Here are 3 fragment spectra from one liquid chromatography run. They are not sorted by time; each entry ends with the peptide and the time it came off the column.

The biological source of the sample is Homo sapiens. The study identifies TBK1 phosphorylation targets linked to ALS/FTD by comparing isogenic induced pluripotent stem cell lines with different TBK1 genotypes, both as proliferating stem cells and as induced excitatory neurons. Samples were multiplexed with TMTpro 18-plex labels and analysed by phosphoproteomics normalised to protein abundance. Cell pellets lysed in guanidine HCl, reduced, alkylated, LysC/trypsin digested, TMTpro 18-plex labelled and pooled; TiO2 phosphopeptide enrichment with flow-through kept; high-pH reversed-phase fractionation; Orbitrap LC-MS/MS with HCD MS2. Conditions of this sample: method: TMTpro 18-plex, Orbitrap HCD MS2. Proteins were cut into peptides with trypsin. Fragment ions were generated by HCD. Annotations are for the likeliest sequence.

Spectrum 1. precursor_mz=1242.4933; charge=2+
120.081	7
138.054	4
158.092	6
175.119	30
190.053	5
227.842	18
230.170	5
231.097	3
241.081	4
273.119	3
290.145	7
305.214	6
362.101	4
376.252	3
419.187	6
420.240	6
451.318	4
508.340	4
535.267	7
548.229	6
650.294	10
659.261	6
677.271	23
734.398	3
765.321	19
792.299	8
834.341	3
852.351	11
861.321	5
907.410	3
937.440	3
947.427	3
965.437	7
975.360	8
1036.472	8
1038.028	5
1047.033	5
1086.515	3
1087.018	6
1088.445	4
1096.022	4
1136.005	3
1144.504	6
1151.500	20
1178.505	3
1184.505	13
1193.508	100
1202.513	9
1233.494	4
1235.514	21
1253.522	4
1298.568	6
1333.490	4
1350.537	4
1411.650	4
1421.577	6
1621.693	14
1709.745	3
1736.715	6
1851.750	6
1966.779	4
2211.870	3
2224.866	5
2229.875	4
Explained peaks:
175.119 y1 +R
290.145 y2 +D
419.187 y3 +E
548.229 y4 +E
677.271 y5 +E
792.299 y6 +D
1333.490 y10
975.360 y16++
420.240 b1 +[+304.2071]-D
535.267 b2 +D
650.294 b3 +D
765.321 b4 +D
852.351 b5 +S
965.437 b6 +I
1036.472 b7 +A
1151.500 b8 +D
1298.568 b9 +F
1411.650 b10 +L
158.092 y1-NH3
273.119 y2-NH3
659.261 y5-H2O
861.321 y7-H3PO4
1088.445 y9-H3PO4
1235.514 y10-H3PO4
1350.537 y11-H3PO4
1421.577 y12-H3PO4
1621.693 y14-H3PO4
1736.715 y15-H3PO4
1851.750 y16-H3PO4
1966.779 y17-H3PO4
834.341 b5-H2O
947.427 b6-H2O
1709.745 b13-H3PO4
937.440 a6
1193.508 p-H3PO4++
1233.494 p-H2O++
120.081 Imm-F
305.214 intact tag
Candidate sequences: {"[+304.2071]-DDDDSIADFLNS[+79.9663]DEEEDR": "99%"}
Retention time: 191.4 min

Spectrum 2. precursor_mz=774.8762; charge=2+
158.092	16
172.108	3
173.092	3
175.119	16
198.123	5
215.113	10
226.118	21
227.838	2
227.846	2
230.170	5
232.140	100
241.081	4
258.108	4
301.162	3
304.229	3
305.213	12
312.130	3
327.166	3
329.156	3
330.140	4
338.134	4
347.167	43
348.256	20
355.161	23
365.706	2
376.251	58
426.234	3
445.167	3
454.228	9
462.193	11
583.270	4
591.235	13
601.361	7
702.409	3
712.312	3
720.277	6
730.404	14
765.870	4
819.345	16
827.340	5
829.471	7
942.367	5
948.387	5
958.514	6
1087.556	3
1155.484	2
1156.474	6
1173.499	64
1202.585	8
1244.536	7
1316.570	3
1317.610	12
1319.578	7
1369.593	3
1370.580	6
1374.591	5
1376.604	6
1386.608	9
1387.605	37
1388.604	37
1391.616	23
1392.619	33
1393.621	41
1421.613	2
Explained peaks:
175.119 y1 +R
232.140 y2 +G
347.167 y3 +D
462.193 y4 +D
591.235 y5 +E
720.277 y6 +E
819.345 y7 +V
948.387 y8 +E
1173.499 y10 +PQ
376.251 b1 +[+304.2071]-A
601.361 b3 +PQ
730.404 b4 +E
829.471 b5 +V
958.514 b6 +E
1087.556 b7 +E
1202.585 b8 +D
1317.610 b9 +D
158.092 y1-NH3
215.113 y2-NH3
329.156 y3-H2O
330.140 y3-NH3
445.167 y4-NH3
1155.484 y10-H2O
1156.474 y10-NH3
348.256 a1
702.409 a4
765.870 p-H2O++
198.123 internal PQ-CO
226.118 internal PQ
258.108 internal QE
355.161 internal PQE
454.228 internal PQEV
583.270 internal PQEVE
712.312 internal PQEVEE
305.213 intact tag
Candidate sequences: {"[+304.2071]-APQEVEEDDGR": "99%"}
Retention time: 93.8 min

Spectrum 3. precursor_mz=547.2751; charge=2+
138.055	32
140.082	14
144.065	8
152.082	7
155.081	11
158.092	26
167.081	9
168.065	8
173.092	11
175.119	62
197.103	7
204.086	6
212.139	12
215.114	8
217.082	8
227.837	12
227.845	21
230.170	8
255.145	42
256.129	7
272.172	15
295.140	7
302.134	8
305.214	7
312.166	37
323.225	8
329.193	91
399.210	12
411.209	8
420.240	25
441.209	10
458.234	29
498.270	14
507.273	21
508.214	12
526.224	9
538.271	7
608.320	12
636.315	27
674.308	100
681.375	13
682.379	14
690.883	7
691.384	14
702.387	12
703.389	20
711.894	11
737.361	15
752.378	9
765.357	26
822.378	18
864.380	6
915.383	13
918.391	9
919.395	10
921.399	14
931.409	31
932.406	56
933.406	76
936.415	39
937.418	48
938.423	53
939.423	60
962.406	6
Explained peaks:
175.119 y1 +R
272.172 y2 +P
329.193 y3 +G
458.234 y4 +E
674.308 y6 +SE
420.240 b1 +[+304.2071]-D
507.273 b2 +S
636.315 b3 +E
765.357 b4 +E
822.378 b5 +G
158.092 y1-NH3
255.145 y2-NH3
312.166 y3-NH3
441.209 y4-NH3
608.320 a3
737.361 a4
538.271 p-H2O++
155.081 internal GP
217.082 internal SE
305.214 intact tag
Candidate sequences: {"[+304.2071]-DSEEGPR": "99%"}
Retention time: 65.4 min